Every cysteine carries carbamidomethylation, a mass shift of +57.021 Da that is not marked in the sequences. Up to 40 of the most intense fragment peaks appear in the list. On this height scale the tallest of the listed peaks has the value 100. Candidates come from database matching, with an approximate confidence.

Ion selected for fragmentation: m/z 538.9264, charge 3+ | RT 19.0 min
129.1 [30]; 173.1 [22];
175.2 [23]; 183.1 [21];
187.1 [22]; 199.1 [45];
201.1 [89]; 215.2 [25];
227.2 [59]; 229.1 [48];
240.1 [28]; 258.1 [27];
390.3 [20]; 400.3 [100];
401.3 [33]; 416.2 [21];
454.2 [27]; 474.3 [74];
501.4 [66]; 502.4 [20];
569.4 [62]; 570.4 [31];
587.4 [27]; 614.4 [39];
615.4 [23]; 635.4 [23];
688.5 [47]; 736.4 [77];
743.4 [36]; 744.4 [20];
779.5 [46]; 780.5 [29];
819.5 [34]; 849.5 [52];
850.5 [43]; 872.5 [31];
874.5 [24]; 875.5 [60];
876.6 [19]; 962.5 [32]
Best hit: ADNDVEVEELTPQR
Probability: 99%
Competing matches: n/a
Molecular formula: C66H107N19O28 | Calculated monoisotopic mass: 1613.7533 Da | Precursor error: +2.5 ppm | Explained intensity: 28% | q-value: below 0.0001 | Source protein: DNA primase DnaG (dnaG, A9A2F9) | Position in protein: 243-256 | Order not fixed by the main ion series: A1-D2, N3-D4, E6-V7, P12-Q13
Explained peaks:
y1 +R 175.2
y3 +PQ 400.3
y4 +T 501.4
y5 +L 614.4
y6 +E 743.4
y7 +E 872.5
b2 +AD 187.1
b4 +ND 416.2
b5²⁺ +V 258.1
y3 iso1 401.3
y4 iso1 502.4
y6 iso1 744.4

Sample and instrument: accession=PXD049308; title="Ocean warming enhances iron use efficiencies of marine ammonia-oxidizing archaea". Sample origin: Nitrosopumilus maritimus SCM1. Conditions of this sample: strain: SCM1; material: whole cells; medium: trace metal clean medium with 1 mM ammonia. The digestion used trypsin. Tandem mass spectra were obtained on Orbitrap Fusion. Fragment tolerance: 0.5 m/z.